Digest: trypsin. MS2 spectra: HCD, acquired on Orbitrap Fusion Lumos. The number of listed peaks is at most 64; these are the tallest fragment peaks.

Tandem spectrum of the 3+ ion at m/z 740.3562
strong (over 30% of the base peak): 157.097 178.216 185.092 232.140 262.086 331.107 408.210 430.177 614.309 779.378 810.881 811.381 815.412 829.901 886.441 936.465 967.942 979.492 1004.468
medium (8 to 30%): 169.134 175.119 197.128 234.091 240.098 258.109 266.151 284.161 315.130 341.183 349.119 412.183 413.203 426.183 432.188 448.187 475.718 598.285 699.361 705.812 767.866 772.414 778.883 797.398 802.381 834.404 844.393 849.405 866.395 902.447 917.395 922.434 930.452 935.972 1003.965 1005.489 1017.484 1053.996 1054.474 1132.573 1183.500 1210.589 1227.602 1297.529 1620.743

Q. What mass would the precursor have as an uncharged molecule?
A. By the relation M = (m/z − 1.00728) × 3, M is 2218.047 Da.

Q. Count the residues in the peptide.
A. 21 residues.

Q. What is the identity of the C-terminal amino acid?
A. Residue: arginine (R).

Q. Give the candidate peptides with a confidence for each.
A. {"TC[+57.0215]SVITC[+57.0215]GIPVTN[+0.9840]GTPGRDGR": 0.98}

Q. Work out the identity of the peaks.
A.
829.90: y16 2+
979.49: y19 2+
886.44: y17 2+
815.41: y8
614.31: y12 2+
262.09: b2
779.38: y15 2+
430.18: b4-H2O
232.14: y2
408.21: y8 2+
331.11: b3-H2O
349.12: b3
699.36: y14 2+
935.97: y18 2+
413.20: internal-PVTN[+0.9840]
169.13: internal-PV-CO
448.19: b4
1210.59: y12-NH3
234.09: a2
197.13: internal-PV
797.40: y8-H2O
432.19: internal-ITC[+57.0215]G
1227.60: y12
175.12: y1

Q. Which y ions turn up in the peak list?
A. y1, y2, y8, y12, y14, y15, y16, y17, y18 and y19.

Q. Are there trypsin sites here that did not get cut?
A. 1, on the C-terminal side of R18.

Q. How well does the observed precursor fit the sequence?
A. The computed m/z is 740.3563; the error is therefore -0.1 ppm.